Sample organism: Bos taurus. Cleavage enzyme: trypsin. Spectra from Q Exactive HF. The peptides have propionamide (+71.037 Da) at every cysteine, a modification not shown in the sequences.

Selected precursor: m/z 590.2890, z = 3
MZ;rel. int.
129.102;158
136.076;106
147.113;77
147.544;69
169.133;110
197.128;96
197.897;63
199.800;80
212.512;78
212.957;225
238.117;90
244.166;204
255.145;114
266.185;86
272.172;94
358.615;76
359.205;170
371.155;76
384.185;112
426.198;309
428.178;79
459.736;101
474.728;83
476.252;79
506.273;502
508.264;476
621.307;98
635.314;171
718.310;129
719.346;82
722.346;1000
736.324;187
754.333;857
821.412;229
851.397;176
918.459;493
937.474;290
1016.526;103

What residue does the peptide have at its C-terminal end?
Arginine, i.e. R.

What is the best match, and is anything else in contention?
1. APSAGPASDPPVSEFSPR - confident

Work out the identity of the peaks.
169.133 internal-PV-CO; 197.128 internal-PV; 238.117 b3-H2O; 255.145 y2-NH3; 272.172 y2; 359.205 y3; 371.155 internal-PASD; 384.185 b5; 459.736 y8++; 506.273 y4; 508.264 y9++; 621.307 b8-H2O; 635.314 y5; 722.346 y6; 736.324 b9-H2O; 754.333 b9; 821.412 y7; 851.397 b10; 918.459 y8

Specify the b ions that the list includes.
b5, b9 and b10.

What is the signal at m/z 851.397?
The peak at m/z 851.397 is b10: the first 10 residues (APSAGPASDP), charge 1+.